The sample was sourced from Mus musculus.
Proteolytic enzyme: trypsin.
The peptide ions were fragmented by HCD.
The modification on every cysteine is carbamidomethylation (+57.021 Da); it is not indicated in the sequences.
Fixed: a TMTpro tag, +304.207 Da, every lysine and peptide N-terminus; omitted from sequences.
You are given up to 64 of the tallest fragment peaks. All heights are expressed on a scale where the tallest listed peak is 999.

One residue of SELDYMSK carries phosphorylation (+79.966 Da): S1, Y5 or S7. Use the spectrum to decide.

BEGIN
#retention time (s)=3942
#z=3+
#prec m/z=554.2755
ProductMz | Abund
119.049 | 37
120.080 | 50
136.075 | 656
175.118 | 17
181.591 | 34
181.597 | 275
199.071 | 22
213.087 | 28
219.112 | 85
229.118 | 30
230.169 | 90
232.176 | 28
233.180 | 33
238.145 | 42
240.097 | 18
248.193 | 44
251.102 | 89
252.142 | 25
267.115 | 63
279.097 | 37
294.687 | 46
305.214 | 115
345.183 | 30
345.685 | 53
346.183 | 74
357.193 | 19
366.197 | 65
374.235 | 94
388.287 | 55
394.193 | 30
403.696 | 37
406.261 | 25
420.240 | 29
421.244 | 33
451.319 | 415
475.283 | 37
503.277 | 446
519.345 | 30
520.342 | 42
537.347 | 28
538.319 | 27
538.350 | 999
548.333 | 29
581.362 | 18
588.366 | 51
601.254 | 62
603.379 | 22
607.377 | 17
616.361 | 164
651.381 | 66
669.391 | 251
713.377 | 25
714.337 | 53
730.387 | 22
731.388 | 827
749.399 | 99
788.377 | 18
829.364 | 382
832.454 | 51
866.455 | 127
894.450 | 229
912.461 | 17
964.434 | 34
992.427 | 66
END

The modification sits at S1, so the peptide is S[Phospho]ELDYMSK. Evidence: b_2 at 601.254, b_3 at 714.337 and b_4 at 829.364. Fits S1. Does not fit Y5. On the basis of y_2 at 538.350, y_3 at 669.391 and b_4 at 829.364, the site that fits is S1, not S7.

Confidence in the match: almost certain
Fragment ions: [(538.350, "y_2"), (731.388, "b_4-H3PO4"), (136.075, "immonium Y"), (503.277, "b_2-H3PO4"), (451.319, "y_1"), (829.364, "b_4"), (669.391, "y_3"), (894.450, "b_5-H3PO4"), (616.361, "b_3-H3PO4"), (305.214, "whole tag"), (251.102, "int DY-CO"), (651.381, "y_3-H2O"), (992.427, "b_5"), (601.254, "b_2"), (714.337, "b_3"), (832.454, "y_4"), (520.342, "y_2-H2O"), (279.097, "int DY"), (964.434, "a_5"), (229.118, "int LD")]